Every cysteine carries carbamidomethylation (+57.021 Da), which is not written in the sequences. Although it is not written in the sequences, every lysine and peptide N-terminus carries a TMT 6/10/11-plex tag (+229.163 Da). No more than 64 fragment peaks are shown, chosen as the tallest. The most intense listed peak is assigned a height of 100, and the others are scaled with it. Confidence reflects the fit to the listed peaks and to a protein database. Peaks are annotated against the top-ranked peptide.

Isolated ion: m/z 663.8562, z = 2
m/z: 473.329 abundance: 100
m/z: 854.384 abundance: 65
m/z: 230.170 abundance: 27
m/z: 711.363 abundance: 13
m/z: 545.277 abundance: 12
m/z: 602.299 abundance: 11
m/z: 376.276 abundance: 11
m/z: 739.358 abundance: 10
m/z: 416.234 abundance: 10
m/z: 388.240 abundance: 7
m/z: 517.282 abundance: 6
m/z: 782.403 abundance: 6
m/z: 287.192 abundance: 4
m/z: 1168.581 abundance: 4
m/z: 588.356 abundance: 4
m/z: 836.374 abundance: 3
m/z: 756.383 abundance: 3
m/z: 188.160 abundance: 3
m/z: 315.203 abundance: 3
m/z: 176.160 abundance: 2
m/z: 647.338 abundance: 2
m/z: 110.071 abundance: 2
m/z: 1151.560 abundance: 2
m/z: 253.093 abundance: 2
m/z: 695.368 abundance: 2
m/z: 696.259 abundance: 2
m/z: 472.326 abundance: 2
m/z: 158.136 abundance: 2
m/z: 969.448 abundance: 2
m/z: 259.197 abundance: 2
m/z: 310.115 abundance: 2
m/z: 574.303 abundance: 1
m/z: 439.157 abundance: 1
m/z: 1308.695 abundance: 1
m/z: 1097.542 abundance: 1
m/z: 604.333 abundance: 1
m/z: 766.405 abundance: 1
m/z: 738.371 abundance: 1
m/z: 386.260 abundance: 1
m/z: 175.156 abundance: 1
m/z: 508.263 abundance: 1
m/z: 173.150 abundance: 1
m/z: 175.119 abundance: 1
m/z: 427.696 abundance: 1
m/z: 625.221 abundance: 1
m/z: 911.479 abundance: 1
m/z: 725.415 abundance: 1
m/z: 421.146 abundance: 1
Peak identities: y1 +K = 376.276, y2 +P = 473.329, y3 +D = 588.356, y4 +H = 725.415, y6 +EG = 911.479, b1 +G = 287.192, b2 +E = 416.234, b3 +E = 545.277, b4 +G = 602.299, b5 +H = 739.358, b6 +D = 854.384, b6 2+ = 427.696, b6-H2O = 836.374, a1 = 259.197, a2 = 388.240, a3 = 517.282, a4 = 574.303, a5 = 711.363, int HD = 253.093, int GHD = 310.115, int EGHD = 439.157, immonium H = 110.071, cleaved tag = 230.170
Best candidate: GEEGHDPK
How sure: 99%
Mods: only the fixed ones | Theoretical neutral mass: 1325.6981 Da | Bond coverage: 7 of 7 | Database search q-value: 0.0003

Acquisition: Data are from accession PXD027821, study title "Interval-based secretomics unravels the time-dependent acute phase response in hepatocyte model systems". Organism: Homo sapiens. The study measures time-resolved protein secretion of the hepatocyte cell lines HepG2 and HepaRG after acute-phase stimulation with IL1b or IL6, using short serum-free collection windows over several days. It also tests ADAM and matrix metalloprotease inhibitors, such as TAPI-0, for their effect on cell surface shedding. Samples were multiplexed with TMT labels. Sample details: material: secretome (cell culture supernatant). Peptides were produced with trypsin as the protease. Instrument used: Q Exactive.